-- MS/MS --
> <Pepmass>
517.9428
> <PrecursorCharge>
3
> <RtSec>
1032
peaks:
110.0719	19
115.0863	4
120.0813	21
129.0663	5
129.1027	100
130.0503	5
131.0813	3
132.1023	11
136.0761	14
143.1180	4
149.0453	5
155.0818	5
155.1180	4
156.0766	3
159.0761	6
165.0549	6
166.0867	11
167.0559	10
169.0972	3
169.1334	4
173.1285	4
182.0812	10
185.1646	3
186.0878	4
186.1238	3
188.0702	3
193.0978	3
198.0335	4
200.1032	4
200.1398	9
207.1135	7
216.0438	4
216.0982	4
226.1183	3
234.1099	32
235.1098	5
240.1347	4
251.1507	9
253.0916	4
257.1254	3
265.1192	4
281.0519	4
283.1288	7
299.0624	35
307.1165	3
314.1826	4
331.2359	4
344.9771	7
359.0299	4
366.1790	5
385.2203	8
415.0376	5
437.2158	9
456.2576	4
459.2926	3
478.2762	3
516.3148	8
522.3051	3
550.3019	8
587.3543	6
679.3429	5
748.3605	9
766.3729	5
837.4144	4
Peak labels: 132.1023 y1; 331.2359 y3; 459.2926 y5; 516.3148 y6; 587.3543 y7; 251.1507 b2; 366.1790 b3; 437.2158 b4; 550.3019 b5; 679.3429 b6; 766.3729 b7; 837.4144 b8; 385.2203 y9-NH3++; 748.3605 b7-H2O; 522.3051 a5; 186.0878 int(AGG); 257.1254 int(QAG); 314.1826 int(GGAK); 110.0719 imm(H)
Suggested sequence: LHDALESAQAGGAKAL (prob. 99%)
Modified residues: none | Chemical formula: C66H110N20O23 | Precursor mass error: +0.8 ppm | Intensity explained: 24% | Cleavages seen: 12 of 15 | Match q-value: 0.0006 | Protein's organism: Nitrospira moscoviensis

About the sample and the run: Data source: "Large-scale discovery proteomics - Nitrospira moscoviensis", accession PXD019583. Source organism: Nitrospira moscoviensis. Sample conditions: strain: M-1; genome: NZ_CP011801.1; material: cells; medium: NOB mineral salts medium with nitrite; setting: membrane bioreactor, steady state; extract: membrane protein fraction (DDM solubilised). Enzyme used for proteolysis: chymotrypsin. Source instrument: Q Exactive.